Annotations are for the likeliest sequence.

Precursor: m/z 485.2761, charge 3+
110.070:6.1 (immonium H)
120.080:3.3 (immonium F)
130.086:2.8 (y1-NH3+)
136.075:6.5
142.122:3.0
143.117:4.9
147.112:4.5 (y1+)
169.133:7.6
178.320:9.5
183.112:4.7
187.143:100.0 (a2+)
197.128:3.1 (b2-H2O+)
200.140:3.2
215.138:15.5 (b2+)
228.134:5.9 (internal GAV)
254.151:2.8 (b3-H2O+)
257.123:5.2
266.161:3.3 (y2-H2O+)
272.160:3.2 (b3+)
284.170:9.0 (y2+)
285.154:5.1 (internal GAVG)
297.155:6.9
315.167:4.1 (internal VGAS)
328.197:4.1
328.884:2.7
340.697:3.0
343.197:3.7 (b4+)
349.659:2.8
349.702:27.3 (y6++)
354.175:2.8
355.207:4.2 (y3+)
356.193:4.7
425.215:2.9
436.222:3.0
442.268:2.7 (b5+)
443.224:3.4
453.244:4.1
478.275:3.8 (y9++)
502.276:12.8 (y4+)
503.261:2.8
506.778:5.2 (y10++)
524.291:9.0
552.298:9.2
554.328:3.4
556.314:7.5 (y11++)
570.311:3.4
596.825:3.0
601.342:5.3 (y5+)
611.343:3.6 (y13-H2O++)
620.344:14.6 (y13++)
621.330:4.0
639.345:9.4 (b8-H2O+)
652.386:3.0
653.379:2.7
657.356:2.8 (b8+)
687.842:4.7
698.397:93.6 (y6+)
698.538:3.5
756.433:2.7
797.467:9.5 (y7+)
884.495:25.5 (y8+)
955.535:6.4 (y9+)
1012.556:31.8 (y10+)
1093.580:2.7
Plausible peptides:
- TIGAVGASVPVFAHK - 99%
Formula: C67H108N18O18; Matched intensity: 76%; Cleavages seen: 13 of 14; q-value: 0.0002; Order not fixed by the main ion series: T1-I2

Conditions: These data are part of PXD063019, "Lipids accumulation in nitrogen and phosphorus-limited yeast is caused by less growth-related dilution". The study covers Yarrowia lipolytica and Rhodotorula toruloides. Conditions of this sample: strain: IFO0880; material: cells; method: label-free data-dependent acquisition, Orbitrap Fusion Lumos. Proteins were subjected to digestion with trypsin. Fragmented by HCD.